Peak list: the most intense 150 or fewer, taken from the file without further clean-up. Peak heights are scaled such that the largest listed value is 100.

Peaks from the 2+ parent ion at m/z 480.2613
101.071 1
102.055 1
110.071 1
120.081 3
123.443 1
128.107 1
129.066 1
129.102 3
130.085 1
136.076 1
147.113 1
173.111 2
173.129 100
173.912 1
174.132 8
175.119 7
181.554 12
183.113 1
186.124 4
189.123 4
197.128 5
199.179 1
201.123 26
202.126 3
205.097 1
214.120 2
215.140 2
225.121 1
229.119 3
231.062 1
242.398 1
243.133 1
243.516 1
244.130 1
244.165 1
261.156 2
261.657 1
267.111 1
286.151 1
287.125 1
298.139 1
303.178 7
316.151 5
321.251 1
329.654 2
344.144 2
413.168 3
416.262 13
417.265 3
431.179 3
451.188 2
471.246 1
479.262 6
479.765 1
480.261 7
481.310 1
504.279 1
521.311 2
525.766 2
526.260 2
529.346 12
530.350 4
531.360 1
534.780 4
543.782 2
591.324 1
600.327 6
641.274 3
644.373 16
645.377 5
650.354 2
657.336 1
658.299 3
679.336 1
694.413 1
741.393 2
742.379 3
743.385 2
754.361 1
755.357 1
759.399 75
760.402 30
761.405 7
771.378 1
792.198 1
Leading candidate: SLDDLLQR (confidence 0.99)
Formula: C40H70N12O15
Monoisotopic mass: 958.5084 Da
Precursor error: -0.3 ppm
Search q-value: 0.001
Organism: Mus musculus
Neutral mass: 958.508 Da
Cleavage: one end was not made by the enzyme
Order taken from the database: S1-L2
What each peak is: Imm-Q at 101.071 | a2+ at 173.129 | a2+ iso1 at 174.132 | y1+ at 175.119 | b2-H2O+ at 183.113 | b2+ at 201.123 | b2+ iso1 at 202.126 | LD internal at 229.119 | DD internal at 231.062 | y2-NH3+ at 286.151 | b3-H2O+ at 298.139 | y2+ at 303.178 | b3+ at 316.151 | LDD internal at 344.144 | b4-H2O+ at 413.168 | y3+ at 416.262 | y3+ iso1 at 417.265 | b4+ at 431.179 | p++ at 480.261 | y4+ at 529.346 | y4+ iso1 at 530.350 | y5+ at 644.373 | y5+ iso1 at 645.377 | y6-H2O+ at 741.393 | y6-NH3+ at 742.379 | y6-NH3+ iso1 at 743.385 | y6+ at 759.399 | y6+ iso1 at 760.402 | y6+ iso2 at 761.405

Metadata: Sample: Mus musculus. The digestion used trypsin. Mass spectrometer LTQ Orbitrap Elite, fragmentation HCD.